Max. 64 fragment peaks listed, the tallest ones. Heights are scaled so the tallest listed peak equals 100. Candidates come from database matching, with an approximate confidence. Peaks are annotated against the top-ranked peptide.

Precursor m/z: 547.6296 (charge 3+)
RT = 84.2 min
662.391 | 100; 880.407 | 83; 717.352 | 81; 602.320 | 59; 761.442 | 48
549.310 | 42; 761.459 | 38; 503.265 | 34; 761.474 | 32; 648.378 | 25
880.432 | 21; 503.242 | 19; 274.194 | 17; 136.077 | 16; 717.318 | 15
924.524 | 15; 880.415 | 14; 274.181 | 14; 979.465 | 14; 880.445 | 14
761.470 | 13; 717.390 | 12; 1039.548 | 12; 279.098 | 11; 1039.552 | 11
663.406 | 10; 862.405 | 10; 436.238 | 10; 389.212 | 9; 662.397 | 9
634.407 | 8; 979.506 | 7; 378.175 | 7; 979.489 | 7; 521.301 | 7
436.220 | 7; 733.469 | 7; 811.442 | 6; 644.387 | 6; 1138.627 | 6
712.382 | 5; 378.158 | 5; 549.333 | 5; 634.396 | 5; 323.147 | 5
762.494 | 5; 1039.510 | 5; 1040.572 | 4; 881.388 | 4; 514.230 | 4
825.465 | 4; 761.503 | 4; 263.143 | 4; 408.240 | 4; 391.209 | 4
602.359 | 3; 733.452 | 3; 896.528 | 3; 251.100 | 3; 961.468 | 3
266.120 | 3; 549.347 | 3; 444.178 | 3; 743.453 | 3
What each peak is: 136.077 [immonium Y], 266.120 [b3], 323.147 [b4], 389.212 [y3], 436.238 [b5], 503.265 [y4], 549.310 [b6], 602.320 [y5], 634.407 [a7], 644.387 [b7-18], 662.397 [b7], 717.352 [y6], 733.469 [a8], 743.453 [b8-18], 761.470 [b8], 862.405 [y7-18], 880.415 [y7], 896.528 [a9], 924.524 [b9], 961.468 [y8-18], 979.489 [y8], 1039.552 [b10], 1138.627 [b11]
Possible sequences:
1. GAHGIIIVYDVNDVR	99%
Elemental formula: C73H117N21O22; Precursor mass error: -0.8 ppm; Bonds covered: 10 of 14; Source protein: P-loop containing nucleoside triphosphate hydrolase (D915_008417, A0A4E0RIZ2); Protein's organism: Fasciola hepatica; Order not shown by the fragments: G1-H3, D13-R15

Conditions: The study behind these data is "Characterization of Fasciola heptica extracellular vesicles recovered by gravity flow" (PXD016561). The material is from Fasciola hepatica. The study characterises the protein cargo of extracellular vesicles released in vitro by adult Fasciola hepatica and isolated by a gravity flow dialysis method, comparing it with vesicles from differential centrifugation, and tests their immunomodulatory effects on murine dendritic cells. The deposited data are a shotgun proteomics identification of the gravity-flow vesicles. Sample conditions: material: extracellular vesicles from excretory-secretory products; time: adult stage, 5 h culture; extract: gravity flow dialysis isolation. Peptides were produced with trypsin as the protease.